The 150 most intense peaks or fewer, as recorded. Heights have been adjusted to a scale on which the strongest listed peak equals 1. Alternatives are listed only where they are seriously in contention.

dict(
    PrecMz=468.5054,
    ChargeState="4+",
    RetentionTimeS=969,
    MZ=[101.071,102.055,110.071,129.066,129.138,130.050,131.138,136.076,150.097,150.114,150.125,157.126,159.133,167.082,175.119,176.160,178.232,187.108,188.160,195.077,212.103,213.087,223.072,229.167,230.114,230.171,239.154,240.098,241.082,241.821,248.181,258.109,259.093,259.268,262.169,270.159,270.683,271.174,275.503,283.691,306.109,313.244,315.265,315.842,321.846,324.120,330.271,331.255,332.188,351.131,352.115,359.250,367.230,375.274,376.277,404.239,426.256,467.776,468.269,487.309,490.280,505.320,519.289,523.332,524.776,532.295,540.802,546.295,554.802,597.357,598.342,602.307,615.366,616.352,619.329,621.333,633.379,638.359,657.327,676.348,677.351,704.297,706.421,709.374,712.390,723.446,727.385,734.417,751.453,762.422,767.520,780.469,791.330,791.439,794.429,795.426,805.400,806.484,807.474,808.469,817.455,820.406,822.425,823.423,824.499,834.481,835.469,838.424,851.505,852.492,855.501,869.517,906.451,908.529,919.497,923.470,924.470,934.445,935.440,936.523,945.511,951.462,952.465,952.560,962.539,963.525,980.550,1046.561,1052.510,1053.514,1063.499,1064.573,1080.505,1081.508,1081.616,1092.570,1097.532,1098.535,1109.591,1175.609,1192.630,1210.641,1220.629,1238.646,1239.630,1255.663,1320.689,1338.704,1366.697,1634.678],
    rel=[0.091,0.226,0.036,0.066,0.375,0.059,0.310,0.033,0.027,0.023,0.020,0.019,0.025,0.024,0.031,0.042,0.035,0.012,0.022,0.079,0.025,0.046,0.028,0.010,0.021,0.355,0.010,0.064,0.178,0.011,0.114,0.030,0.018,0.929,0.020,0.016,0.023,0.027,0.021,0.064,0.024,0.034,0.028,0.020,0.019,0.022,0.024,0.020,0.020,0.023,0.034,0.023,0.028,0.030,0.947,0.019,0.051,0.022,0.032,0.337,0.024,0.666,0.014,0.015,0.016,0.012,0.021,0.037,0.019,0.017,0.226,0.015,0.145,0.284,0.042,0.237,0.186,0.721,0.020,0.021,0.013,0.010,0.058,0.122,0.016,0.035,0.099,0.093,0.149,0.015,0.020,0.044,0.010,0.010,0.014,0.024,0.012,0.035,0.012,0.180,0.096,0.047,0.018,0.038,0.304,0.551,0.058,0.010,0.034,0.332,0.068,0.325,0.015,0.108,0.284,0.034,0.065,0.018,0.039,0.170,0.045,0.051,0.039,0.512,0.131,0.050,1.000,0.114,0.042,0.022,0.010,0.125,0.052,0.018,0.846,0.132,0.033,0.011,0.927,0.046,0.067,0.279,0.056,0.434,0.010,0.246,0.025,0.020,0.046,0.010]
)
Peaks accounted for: b6 (980.550), y1 (376.277), b7 (1109.591), b3 (638.359), y2 (505.320), b5-H2O (834.481), a6 (952.560), b8 (1238.646), tag reporter (129.138), tag ion (230.171), y2-H2O (487.309), b5 (852.492), tag reporter (131.138), a5 (824.499), y3-NH3 (616.352), a8 (1210.641), b3-NH3 (621.333), imm(E) (102.055), y3 (633.379), int(EE-H2O) (241.082), y3-H2O (615.366), b7-NH3 (1092.570), b6-H2O (962.539), b4-NH3 (734.417), imm(Q) (101.071), int(QE-H2O) (240.098), b5-NH3 (835.469), b8-H2O (1220.629), b6-NH3 (963.525), b9 (1366.697), b7-H2O 2+ (546.295), imm(H) (110.071), int(QE) (258.109), b1 (367.230), int(TQ-H2O) (212.103), y1-NH3 (359.250), int(TQ) (230.114), b2 2+ (262.169), a9 (1338.704), int(EE) (259.093), b2 (523.332), y4 (762.422)
Proposed sequence: (+229.16)-HRDLTQEEQEK(+229.16)
Match confidence: almost certain
Other possibilities: none
Mods: a TMT 6/10/11-plex tag on the N-terminus and a TMT 6/10/11-plex tag on K11
Chemical formula: C73[13C]8H133N21[15N]2O27
Mass error: -1.4 ppm
Share of listed intensity explained: 61%
Protein: Glutamate--tRNA ligase (gltX, P22250)
Location: 135-145
Neutral mass: 1869.992 Da
Order not fixed by the main ion series: L4-T5

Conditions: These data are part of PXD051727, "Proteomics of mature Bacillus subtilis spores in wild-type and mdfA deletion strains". In terms of species, the sample is from Bacillus subtilis PY79. The sample: strain: PY79; material: mature spores; extract: high pH reversed-phase peptide fraction; fraction: 1. For digestion, trypsin was used. The mass spectrometer used for acquisition was Orbitrap Fusion.